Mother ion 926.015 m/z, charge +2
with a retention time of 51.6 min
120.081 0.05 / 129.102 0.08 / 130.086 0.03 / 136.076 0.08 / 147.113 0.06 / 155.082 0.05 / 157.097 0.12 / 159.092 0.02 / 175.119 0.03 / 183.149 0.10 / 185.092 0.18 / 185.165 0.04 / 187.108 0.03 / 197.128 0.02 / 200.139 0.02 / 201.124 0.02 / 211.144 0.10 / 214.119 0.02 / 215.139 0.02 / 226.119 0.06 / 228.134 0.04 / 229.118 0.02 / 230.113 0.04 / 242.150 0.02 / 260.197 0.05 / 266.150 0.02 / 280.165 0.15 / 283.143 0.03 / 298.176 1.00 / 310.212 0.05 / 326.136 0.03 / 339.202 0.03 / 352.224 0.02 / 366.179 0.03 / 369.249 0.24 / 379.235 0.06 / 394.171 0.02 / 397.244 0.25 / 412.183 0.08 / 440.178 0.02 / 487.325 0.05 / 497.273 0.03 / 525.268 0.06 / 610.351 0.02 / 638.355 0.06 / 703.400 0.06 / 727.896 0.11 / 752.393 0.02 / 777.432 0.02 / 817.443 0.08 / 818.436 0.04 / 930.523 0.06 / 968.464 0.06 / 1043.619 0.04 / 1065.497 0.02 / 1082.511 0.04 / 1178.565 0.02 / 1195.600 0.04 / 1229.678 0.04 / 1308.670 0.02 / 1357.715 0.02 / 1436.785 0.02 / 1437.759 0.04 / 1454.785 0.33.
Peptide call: SPLVPGAGEIINTDNIIK
Est. probability: 99%
Other possibilities: none found
PTMs: none
Molecular formula: C82H139N21O27
Monoisotopic mass: 1850.0149 Da
Backbone bonds with an ion: 11 of 17
Species: Mus musculus
Termini: one end was not made by the enzyme
Stretches of unproven order: S1-P2, P5-A7, G8-E9, T13-D14, N15-I16
Peak identities:
  129.102 y1-H2O+
  130.086 y1-NH3+
  147.113 y1+
  155.082 internal PG
  157.097 a2+
  183.149 internal PL-CO
  185.092 b2+
  197.128 internal VP
  200.139 internal IN-CO
  211.144 internal PL
  226.119 internal PGA
  228.134 internal IN
  260.197 y2+
  280.165 b3-H2O+
  283.143 internal PGAG
  298.176 b3+
  310.212 internal PLV
  369.249 a4+
  379.235 b4-H2O+
  397.244 b4+
  412.183 internal PGAGE
  487.325 y4+
  525.268 internal PGAGEI
  703.400 y6+
  727.896 y14++
  777.432 y15++
  817.443 y7+
  930.523 y8+
  1043.619 y9+
  1229.678 y11+
  1436.785 y14-H2O+
  1437.759 y14-NH3+
  1454.785 y14+

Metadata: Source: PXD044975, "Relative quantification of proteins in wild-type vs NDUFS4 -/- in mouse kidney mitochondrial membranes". The specimen is from Mus musculus. Kidney mitochondrial membranes (20 µg) digested with trypsin in 0.5% deoxycholate for 48 h; deoxycholate removed by ethyl acetate extraction; nano C18 reverse-phase LC, 84 min gradient; Q Exactive Plus, HCD top-10 DDA, label-free. Experimental condition: material: kidney mitochondrial membranes; genotype: wild type; health: healthy; time: age 4-5 weeks. Peptides were generated by digestion with trypsin. Dissociation method: HCD.